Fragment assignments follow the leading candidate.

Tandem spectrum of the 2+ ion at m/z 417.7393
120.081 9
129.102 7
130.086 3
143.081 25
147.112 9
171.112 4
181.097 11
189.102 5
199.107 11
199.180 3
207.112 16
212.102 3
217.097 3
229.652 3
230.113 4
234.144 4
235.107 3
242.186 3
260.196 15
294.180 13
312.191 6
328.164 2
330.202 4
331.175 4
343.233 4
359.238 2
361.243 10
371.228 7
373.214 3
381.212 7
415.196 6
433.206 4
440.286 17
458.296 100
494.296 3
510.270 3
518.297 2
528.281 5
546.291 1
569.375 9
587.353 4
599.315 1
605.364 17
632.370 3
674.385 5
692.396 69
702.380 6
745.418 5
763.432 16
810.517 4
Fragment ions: 458.296 [y4]; 692.396 [y6]; 143.081 [b2]; 440.286 [y4-18]; 605.364 [y5]; 763.432 [y7]; 207.112 [internal-SF-28]; 260.196 [y2]; 294.180 [y5-18^2]; 181.097 [internal-PT-18]; 199.107 [internal-PT]; 361.243 [y3]; 120.081 [immonium F]; 147.112 [y1]; 129.102 [y1-18]; 312.191 [internal-PTL]; 674.385 [y6-18]; 745.418 [y7-18]; 587.353 [y5-18]; 230.113 [b3]; 171.112 [internal-PT-28]; 343.233 [y3-18]; 433.206 [internal-SFPT]; 130.086 [y1-17]; 242.186 [y2-18]; 235.107 [internal-SF]; 229.652 [y4^2]; 217.097 [internal-SF-18]; 212.102 [b3-18]; 373.214 [y7-18^2]
Top hit: AASFPTLK
Est. probability: 99%
Formula: C39H63N9O11
Calculated mass: 833.4647 Da
Precursor mass error: -0.8 ppm
Matched intensity: 83%
Cleavages seen: 7 of 7
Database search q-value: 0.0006
Precursor neutral mass: 833.464 Da

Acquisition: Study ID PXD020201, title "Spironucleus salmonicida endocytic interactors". Material from Spironucleus salmonicida was analysed. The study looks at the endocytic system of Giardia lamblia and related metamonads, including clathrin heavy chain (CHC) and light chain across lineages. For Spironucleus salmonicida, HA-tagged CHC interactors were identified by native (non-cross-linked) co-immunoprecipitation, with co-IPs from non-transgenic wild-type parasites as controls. The sample: extract: native anti-HA co-immunoprecipitation eluate. Cleaved with trypsin. Acquired on Orbitrap Fusion Lumos.